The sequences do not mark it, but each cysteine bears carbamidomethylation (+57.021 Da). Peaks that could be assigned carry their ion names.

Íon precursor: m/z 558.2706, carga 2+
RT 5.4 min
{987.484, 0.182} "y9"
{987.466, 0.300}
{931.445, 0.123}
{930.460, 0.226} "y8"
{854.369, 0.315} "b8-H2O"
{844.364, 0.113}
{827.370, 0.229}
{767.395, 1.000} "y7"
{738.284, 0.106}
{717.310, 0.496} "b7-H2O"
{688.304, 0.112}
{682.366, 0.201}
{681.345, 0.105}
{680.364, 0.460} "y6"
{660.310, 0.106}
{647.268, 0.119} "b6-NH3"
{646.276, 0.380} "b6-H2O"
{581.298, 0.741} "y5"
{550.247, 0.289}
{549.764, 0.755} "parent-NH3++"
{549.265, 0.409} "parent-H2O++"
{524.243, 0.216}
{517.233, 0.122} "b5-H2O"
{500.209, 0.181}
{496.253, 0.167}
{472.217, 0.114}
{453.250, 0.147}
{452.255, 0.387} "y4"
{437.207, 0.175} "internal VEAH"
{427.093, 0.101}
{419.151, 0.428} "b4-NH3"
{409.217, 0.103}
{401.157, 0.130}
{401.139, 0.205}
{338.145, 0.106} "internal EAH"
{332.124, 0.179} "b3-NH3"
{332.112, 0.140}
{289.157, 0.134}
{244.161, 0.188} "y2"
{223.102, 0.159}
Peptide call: QGYSVEAHPK (prob. 0.99)
Elemental formula: C49H74N14O16
Theoretical neutral mass: 1114.5407 Da
Precursor error: -12.6 ppm
Matched intensity: 66%
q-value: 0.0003
Stretches of unproven order: A7-H8, P9-K10

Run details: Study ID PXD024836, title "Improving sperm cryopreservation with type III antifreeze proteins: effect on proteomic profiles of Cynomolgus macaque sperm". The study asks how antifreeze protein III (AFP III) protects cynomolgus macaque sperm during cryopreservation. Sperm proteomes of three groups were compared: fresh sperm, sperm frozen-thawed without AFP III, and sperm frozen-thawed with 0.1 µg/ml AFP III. The digesting enzyme was trypsin. The experiment used timsTOF Pro as its mass spectrometer.